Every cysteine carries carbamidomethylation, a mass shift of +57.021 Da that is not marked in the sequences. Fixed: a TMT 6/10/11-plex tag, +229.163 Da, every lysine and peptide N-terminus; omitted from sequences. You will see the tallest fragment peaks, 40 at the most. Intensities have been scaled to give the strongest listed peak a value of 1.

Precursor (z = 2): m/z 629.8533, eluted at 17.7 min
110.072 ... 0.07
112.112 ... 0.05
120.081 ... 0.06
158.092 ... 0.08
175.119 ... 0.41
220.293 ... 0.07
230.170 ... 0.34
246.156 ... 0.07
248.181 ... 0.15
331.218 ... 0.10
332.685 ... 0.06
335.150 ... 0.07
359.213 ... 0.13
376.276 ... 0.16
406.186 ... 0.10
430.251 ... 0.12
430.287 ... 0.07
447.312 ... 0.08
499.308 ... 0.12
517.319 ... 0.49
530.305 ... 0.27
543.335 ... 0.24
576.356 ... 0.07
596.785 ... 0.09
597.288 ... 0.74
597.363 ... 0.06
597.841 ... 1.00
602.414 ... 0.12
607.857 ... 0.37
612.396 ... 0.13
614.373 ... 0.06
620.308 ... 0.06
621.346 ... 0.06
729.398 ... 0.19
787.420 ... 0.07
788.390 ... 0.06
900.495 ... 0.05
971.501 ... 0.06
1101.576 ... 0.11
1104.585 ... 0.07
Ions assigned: 158.092 = y1-NH3 | 175.119 = y1 | 230.170 = cleaved tag | 331.218 = a1 | 359.213 = b1 | 430.251 = b2 | 530.305 = y4 | 543.335 = b3 | 614.373 = b4 | 729.398 = b5 | 900.495 = y8 | 971.501 = b7
Top candidate: EAIADNQIR
Probability: 0.99
Monoisotopic mass: 1257.6880 Da
Precursor error: +3.2 ppm
Observed mass: 1257.692 Da
Residues whose order the peaks leave open: N6-Q7

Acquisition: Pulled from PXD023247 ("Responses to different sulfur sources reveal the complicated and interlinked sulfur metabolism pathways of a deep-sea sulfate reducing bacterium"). Origin (species): Oceanidesulfovibrio marinus. The sample: run type: fraction series; strain: CS1; material: cells. Digestion was done with trypsin. Fragmentation: HCD; instrument: Q Exactive Plus.